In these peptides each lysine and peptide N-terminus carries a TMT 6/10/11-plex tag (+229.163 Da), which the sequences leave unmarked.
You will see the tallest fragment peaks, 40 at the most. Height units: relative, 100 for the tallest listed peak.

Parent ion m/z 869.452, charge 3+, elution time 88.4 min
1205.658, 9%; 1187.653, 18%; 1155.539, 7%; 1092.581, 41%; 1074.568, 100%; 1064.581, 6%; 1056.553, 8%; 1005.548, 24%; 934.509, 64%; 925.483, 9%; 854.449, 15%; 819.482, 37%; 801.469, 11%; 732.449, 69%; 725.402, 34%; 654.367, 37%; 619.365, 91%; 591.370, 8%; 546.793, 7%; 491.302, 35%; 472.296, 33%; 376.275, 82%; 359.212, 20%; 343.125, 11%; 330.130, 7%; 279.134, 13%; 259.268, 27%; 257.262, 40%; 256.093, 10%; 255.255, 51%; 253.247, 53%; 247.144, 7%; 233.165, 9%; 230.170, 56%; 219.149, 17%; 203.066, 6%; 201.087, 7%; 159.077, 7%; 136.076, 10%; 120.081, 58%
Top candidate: ELFLSDASLFVDDAEAYDK
Reliability: 0.99
Modified residues: only the fixed ones
Molecular formula: C113[13C]8H182N22[15N]2O39
Theoretical neutral mass: 2605.3205 Da
Explained intensity: 80%
Cleavages seen: 16 of 18
Protein match: C3H1-type domain-containing protein (KIW84_061898, A0A9D5A4U1)
Protein positions: 270-288
Neutral mass: 2605.334 Da
Order not fixed by the main ion series: F10-V11
Assigned peaks: 120.081 -> imm. F | 136.076 -> imm. Y | 159.077 -> AS internal | 201.087 -> AE internal | 203.066 -> SD internal | 219.149 -> FV-CO internal | 230.170 -> cleaved tag | 247.144 -> FV internal | 330.130 -> VDD internal | 359.212 -> b1 | 376.275 -> y1 | 472.296 -> b2 | 491.302 -> y2 | 591.370 -> a3 | 619.365 -> b3 | 654.367 -> y3 | 725.402 -> y4 | 732.449 -> b4 | 801.469 -> b5-H2O | 819.482 -> b5 | 854.449 -> y5 | 925.483 -> y6 | 934.509 -> b6 | 1005.548 -> b7 | 1064.581 -> a8 | 1074.568 -> b8-H2O | 1092.581 -> b8 | 1155.539 -> y8 | 1187.653 -> b9-H2O | 1205.658 -> b9

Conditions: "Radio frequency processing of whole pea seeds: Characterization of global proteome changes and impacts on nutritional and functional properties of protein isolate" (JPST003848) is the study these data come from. Origin (species): Lathyrus oleraceus subsp. oleraceus. Sample details: material: seed protein isolate. Enzymatic digestion was performed using trypsin. Analysis was carried out on Q Exactive.